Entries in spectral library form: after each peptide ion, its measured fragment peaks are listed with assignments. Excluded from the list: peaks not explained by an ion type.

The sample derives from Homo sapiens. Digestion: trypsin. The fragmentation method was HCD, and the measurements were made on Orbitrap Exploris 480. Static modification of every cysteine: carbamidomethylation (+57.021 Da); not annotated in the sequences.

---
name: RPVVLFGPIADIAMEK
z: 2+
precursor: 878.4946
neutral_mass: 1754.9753
mass_to_charge: [157.133, 185.129, 258.145, 276.156, 300.157, 407.197, 452.296, 478.234, 565.379, 583.343, 591.319, 639.883, 706.345, 712.457, 769.478, 777.378, 869.495, 869.990, 1044.534, 1050.652, 1148.653, 1165.676, 1278.763, 1321.806, 1349.796, 1452.847, 1480.838, 1609.881]
i: [0.077, 0.081, 0.254, 0.286, 0.076, 0.315, 0.066, 0.298, 0.064, 0.441, 0.261, 0.138, 0.080, 0.132, 0.161, 0.068, 0.168, 0.282, 0.092, 0.107, 0.063, 1.000, 0.190, 0.087, 0.340, 0.119, 0.236, 0.206]
ion: ["internal-IA-28", "internal-IA", "y2-18", "y2", "internal-IAD", "y3", "b4", "y4", "b5", "b11^2", "y5", "b12^2", "y6", "b6", "b7", "y7", "precursor-18^2", "precursor-17^2", "y10", "b10", "b11-17", "b11", "b12", "a13", "b13", "a14", "b14", "b15"]
Certainty: almost certain, 99%